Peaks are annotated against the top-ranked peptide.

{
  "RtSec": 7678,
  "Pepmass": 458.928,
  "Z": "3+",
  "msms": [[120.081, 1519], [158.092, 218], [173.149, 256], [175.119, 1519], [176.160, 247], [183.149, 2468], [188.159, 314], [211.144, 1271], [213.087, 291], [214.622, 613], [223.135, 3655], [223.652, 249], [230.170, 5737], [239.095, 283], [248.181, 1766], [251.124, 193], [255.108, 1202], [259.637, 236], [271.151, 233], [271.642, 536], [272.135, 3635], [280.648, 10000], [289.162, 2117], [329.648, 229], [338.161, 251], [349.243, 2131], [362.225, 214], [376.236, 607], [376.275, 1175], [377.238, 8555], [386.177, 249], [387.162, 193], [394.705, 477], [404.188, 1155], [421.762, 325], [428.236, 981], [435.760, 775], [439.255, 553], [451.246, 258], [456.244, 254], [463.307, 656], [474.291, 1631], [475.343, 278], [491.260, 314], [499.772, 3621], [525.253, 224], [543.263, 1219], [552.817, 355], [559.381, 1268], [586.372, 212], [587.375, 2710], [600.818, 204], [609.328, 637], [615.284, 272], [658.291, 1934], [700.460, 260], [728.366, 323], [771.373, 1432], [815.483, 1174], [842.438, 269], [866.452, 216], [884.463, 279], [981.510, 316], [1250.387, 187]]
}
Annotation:
- y1 +R, 175.119
- y2 +N, 289.162
- y3^2 +R, 223.135
- y4^2 +D, 280.648
- y5^2 +D, 338.161
- y6^2 +I, 394.705
- y7^2 +I, 451.246
- y8^2 +P, 499.772
- b1 +(+229.16)-F, 377.238
- b2 +P, 474.291
- b3 +I, 587.375
- b4 +I, 700.460
- b5 +D, 815.483
- y1-NH3, 158.092
- y2-H2O, 271.151
- y2-NH3, 272.135
- y3-NH3, 428.236
- y3-NH3^2, 214.622
- y4-NH3, 543.263
- y4-H2O^2, 271.642
- y5-NH3, 658.291
- y5-NH3^2, 329.648
- y6-NH3, 771.373
- y7-NH3, 884.463
- y8-NH3, 981.510
- y8-NH3^2, 491.260
- a1, 349.243
- a3, 559.381
- int PI-CO, 183.149
- int PI, 211.144
- int DRN, 386.177
- int DDR, 387.162
- int PIID, 439.255
- imm F, 120.081
- tag ion, 230.170
Possible identities:
* (+229.16)-FPIIDDRNR (confidence 99%)
Mods: a TMT 6/10/11-plex tag on the N-terminus
Calculated mass: 1373.7618 Da
Explained intensity: 83%
Bonds covered: 8 of 8
Species: Homo sapiens
Peptide ends: one end was not made by the enzyme
Stretches of unproven order: none

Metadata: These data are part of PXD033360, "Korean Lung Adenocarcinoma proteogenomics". The specimen is from Homo sapiens. Experimental condition: material: lung tissue; clinical group: never-smoker lung adenocarcinoma without EGFR or ALK alteration; extract: tryptic peptides, high-pH reversed-phase fraction, global proteome; fraction: 11. The digest was prepared with trypsin. The mass spectrometer used was Q Exactive, with HCD as the fragmentation method.